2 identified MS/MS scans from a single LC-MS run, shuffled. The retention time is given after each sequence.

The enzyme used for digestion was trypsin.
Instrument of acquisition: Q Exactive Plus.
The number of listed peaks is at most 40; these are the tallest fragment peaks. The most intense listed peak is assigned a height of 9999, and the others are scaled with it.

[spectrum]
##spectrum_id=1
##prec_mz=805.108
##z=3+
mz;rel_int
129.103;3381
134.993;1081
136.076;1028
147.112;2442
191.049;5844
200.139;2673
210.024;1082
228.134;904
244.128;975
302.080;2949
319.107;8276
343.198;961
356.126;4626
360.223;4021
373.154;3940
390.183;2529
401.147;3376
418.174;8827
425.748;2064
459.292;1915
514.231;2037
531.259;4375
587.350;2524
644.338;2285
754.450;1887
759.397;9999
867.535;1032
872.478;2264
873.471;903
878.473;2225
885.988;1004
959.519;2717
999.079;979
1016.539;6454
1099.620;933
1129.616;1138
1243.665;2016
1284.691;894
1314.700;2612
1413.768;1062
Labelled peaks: [(759.397, "y7"), (418.174, "b3"), (319.107, "b2"), (1016.539, "y10"), (191.049, "b1"), (531.259, "b4"), (360.223, "y3"), (129.103, "y1-H2O"), (401.147, "b3-NH3"), (302.080, "b2-NH3"), (959.519, "y9"), (200.139, "QV-CO internal"), (1314.700, "y13"), (390.183, "a3"), (587.350, "y5"), (147.112, "y1"), (644.338, "b5"), (872.478, "y8"), (514.231, "b4-NH3"), (1243.665, "y12"), (459.292, "y4"), (1129.616, "y11"), (1413.768, "y14"), (244.128, "DK internal"), (343.198, "y3-NH3"), (1099.620, "b9"), (228.134, "QV internal"), (1284.691, "b11")]
Shortlist: {"[Carbamyl]-M[Oxidation]QVILLDKVANLGSLGDQVNVK": 0.90}
RT (min): 87.0

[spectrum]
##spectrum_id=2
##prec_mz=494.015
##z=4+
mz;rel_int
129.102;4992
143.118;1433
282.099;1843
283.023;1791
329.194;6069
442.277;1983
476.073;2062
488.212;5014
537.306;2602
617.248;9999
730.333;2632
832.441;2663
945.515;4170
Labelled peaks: [(617.248, "b5"), (329.194, "y3"), (488.212, "b4"), (945.515, "y8"), (832.441, "y7"), (730.333, "b6"), (537.306, "y9 2+"), (442.277, "y4")]
Shortlist: {"TRDN[Deamidated]EIVAKLFNELGPR": 0.95}
RT (min): 72.5